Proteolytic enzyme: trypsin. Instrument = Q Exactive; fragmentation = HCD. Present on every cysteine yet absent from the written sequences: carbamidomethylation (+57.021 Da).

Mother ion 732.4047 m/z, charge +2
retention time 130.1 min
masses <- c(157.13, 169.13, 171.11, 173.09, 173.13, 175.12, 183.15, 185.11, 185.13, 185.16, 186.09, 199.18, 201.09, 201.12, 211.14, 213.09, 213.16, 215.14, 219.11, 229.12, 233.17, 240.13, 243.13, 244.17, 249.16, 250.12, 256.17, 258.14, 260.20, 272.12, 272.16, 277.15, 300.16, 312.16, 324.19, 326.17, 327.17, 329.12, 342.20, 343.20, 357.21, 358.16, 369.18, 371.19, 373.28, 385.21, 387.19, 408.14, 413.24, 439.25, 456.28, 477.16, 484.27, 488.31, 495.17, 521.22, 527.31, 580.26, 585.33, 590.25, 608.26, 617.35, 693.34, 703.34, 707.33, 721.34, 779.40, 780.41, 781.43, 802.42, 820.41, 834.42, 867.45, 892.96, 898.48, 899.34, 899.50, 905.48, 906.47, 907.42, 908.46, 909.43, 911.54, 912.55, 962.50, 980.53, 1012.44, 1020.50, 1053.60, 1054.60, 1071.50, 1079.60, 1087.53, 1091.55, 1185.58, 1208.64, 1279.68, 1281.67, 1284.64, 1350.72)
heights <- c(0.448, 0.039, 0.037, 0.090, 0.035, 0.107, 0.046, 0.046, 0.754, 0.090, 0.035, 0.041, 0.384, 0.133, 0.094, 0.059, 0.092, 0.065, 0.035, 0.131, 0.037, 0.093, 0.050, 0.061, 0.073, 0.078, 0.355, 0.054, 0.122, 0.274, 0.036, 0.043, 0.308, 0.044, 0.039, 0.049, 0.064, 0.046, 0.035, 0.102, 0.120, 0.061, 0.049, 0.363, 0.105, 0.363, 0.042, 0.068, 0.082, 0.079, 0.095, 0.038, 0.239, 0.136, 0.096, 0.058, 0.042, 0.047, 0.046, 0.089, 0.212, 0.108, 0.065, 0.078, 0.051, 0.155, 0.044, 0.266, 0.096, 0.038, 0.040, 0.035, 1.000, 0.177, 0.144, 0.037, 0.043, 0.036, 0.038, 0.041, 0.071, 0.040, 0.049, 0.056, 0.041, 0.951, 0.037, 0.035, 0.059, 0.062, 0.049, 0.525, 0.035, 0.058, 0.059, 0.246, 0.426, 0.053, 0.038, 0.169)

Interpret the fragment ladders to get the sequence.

The 2+ precursor ion, m/z 732.4047, has neutral mass 1462.795 Da.

From a start of water plus a proton (19.018), the y ions read from the C-terminal end:
y2 260.20: +241.18 = a gap consistent with K + L/I
y3 373.28: +113.08 = L/I
y4 488.31: +115.03 = D
y5 617.35: +129.04 = E
y6 780.41: +163.06 = Y
y7 867.45: +87.04 = S
y8 980.53: +113.08 = L/I
y9 1079.60: +99.07 = V
y10 1208.64: +129.04 = E
y11 1279.68: +71.04 = A
y12 1350.72: +71.04 = A
Gap from the last y ion to MH+: 113.08 = L/I

The b series is read from the N-terminus and starts from a proton (1.007):
b2 185.13: +184.12 = a gap consistent with A + L/I
b3 256.17: +71.04 = A
b4 385.21: +129.04 = E
b5 484.27: +99.06 = V

Sequence with mass gaps: LAAEVLSYEDL<241.18>. Each L may be isoleucine.

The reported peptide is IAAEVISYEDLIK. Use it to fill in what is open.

241.18: IK, 241.179 by calculation
The whole peptide comes to 1462.792 Da, against 1462.795 measured.

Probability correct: 99%
Peak annotations: y7+ at 867.45 | y8+ at 980.53 | b2+ at 185.13 | y9+ at 1079.60 | a2+ at 157.13 | y11+ at 1279.68 | internal-AE at 201.09 | b4+ at 385.21 | internal-AAEV at 371.19 | b3+ at 256.17 | internal-AEV at 300.16 | internal-AAE at 272.12 | y6+ at 780.41 | y10+ at 1208.64 | b5+ at 484.27 | y12+ at 1350.72 | y4+ at 488.31 | internal-IS at 201.12 | internal-EV at 229.12 | y2+ at 260.20 | a4+ at 357.21 | y5+ at 617.35 | y3+ at 373.28 | a5+ at 456.28 | internal-VI at 213.16 | internal-VI-CO at 185.16 | internal-AE-CO at 173.09 | internal-AEVI at 413.24 | internal-YED at 408.14 | internal-EDL at 358.16 | internal-YEDL at 521.22 | internal-EVI-H2O at 324.19 | internal-EVI at 342.20 | internal-IS-CO at 173.13